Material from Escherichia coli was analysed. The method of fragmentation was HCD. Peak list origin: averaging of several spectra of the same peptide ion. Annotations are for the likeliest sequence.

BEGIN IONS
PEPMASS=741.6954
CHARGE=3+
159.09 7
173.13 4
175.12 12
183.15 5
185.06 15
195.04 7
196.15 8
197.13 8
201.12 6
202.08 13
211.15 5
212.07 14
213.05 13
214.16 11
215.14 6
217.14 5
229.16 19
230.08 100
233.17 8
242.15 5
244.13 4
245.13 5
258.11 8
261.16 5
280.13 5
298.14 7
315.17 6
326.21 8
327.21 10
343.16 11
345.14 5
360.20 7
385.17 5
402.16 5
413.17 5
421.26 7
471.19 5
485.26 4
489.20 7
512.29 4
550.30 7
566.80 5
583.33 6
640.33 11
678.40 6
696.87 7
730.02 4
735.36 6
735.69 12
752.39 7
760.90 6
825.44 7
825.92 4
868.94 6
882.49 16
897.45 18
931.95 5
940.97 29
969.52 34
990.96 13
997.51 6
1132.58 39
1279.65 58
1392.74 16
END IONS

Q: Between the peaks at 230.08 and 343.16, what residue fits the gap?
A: A difference of 113.08 is observed; it matches leucine or isoleucine (L/I), residue mass 113.08.

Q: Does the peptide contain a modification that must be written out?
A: Modifications to report: none.

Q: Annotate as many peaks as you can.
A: 175.12 -> y1; 421.26 -> y3; 550.30 -> y4; 678.40 -> y5; 882.49 -> y7; 969.52 -> y8; 485.26 -> y8(2+); 1132.58 -> y9; 566.80 -> y9(2+); 1279.65 -> y10; 640.33 -> y10(2+); 1392.74 -> y11; 696.87 -> y11(2+); 760.90 -> y12(2+); 868.94 -> y14(2+); 897.45 -> y15(2+); 940.97 -> y16(2+); 997.51 -> y17(2+); 230.08 -> b2; 343.16 -> b3; 752.39 -> y12-17(2+); 931.95 -> y16-18(2+); 212.07 -> b2-18; 213.05 -> b2-17; 413.17 -> b4-17; 202.08 -> a2; 315.17 -> a3; 735.69 -> precursor-18(3+); 173.13 -> LS-28 internal; 201.12 -> LS internal; 214.16 -> QI-28 internal; 233.17 -> IF-28 internal; 242.15 -> QI internal; 258.11 -> EQ internal; 261.16 -> IF internal; 345.14 -> SEQ internal; 402.16 -> GSEQ internal

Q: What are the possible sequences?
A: DNLSGSEQIFYSGFKEFVR - 99%

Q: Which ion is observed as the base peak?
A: What appears at m/z 230.08 is b2, namely the first 2 residues (DN), charge 1+.

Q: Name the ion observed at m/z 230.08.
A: m/z: 230.08 | Ion: b2 | Description: the first 2 residues (DN), charge 1+

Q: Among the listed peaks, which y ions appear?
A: y1, y3, y4, y5, y7, y8, y9, y10, y11, y12, y14, y15, y16 and y17.